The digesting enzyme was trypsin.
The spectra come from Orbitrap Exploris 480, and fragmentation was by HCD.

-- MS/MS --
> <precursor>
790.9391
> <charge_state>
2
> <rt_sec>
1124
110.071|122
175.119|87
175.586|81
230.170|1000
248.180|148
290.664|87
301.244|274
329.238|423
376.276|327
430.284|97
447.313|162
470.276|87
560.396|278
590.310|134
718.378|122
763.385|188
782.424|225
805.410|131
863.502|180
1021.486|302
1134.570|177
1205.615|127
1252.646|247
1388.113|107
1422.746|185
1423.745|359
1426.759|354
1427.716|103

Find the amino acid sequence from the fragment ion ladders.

Precursor record: m/z 790.9391 | charge 2+ | neutral mass 1579.864 Da.

y ladder (C-terminus first), start = water + proton (19.018):
y1 376.276: +357.258 = K(+229.16)
y2 447.313: +71.037 = A
y3 560.396: +113.083 = L/I
y? 863.502: +303.106 = unidentified residues
y? 1252.646: +389.144 = unidentified residues
Last y ion to whole peptide (MH+): 328.22 = V with the terminal +229.16

Series: b; read from: N-terminus; start: a proton (1.007):
b1 329.238: +328.231 = V with the terminal +229.16
b2 430.284: +101.046 = T
b3 590.310: +160.026 = C(+57.02)
b4 718.378: +128.068 = Q
b5 805.410: +87.032 = S
b7 1021.486: +216.076 = a gap (could be D + T, or E + S, in either order)
b8 1134.570: +113.084 = L/I
b9 1205.615: +71.045 = A
Going from the last b ion to the whole peptide (MH+ minus water): 357.25 = K(+229.16)

Partial sequence: [TMT6plex]-VTC[Carbamidomethyl]QS[216.076 Da]LAK[TMT6plex]. L = Leu or Ile.

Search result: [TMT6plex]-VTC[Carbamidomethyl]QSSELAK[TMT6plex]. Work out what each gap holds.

SE weighs 216.075, for the gap of 216.076.
The whole peptide comes to 1579.865 Da, against 1579.864 measured.

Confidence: 0.99
Matched peaks:
m/z 230.170: tag ion
m/z 301.244: a1
m/z 329.238: b1
m/z 376.276: y1
m/z 430.284: b2
m/z 447.313: y2
m/z 560.396: y3
m/z 590.310: b3
m/z 718.378: b4
m/z 782.424: prec-17(2+)
m/z 805.410: b5
m/z 863.502: y6
m/z 1021.486: b7
m/z 1134.570: b8
m/z 1205.615: b9
m/z 1252.646: y9